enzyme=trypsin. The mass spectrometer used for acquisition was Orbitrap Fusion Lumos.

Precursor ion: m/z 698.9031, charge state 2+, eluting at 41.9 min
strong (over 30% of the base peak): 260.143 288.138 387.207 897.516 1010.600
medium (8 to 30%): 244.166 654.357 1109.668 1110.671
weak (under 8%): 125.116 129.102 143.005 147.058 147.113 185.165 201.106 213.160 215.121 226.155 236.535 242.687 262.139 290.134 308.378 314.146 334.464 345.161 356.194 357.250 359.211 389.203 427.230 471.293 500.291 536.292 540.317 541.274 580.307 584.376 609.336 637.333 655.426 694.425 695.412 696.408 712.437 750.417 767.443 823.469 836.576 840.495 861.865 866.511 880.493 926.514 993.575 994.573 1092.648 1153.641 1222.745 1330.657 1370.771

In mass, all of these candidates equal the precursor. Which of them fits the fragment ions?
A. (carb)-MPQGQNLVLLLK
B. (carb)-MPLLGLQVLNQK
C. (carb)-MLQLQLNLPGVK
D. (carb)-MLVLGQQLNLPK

D fits best. Ion types: b and y; matched: 2 for A, 2 for B, 4 for C and 16 for D.

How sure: fairly high, 90%
Peak assignments:
- 260.143: a2
- 288.138: b2
- 387.207: b3
- 897.516: y8
- 1010.600: y9
- 244.166: y2
- 1110.671: y10 M+1
- 1109.668: y10
- 359.211: a3
- 471.293: y4
- 712.437: y6
- 147.058: a1
- 357.250: y3
- 840.495: y7
- 584.376: y5
- 185.165: internal LV-CO
- 226.155: y2-H2O
- 427.230: internal LGQQ
- 314.146: internal GQQ
- 500.291: b4
- 129.102: y1-H2O
- 356.194: internal QLN
- 994.573: y9-NH3 M+1
- 993.575: y9-NH3
- 1222.745: y11
- 880.493: y8-NH3
- 1092.648: y10-NH3
- 1153.641: b10
- 213.160: internal LV
- 147.113: y1
- 926.514: b8
- 695.412: y6-NH3
- 823.469: y7-NH3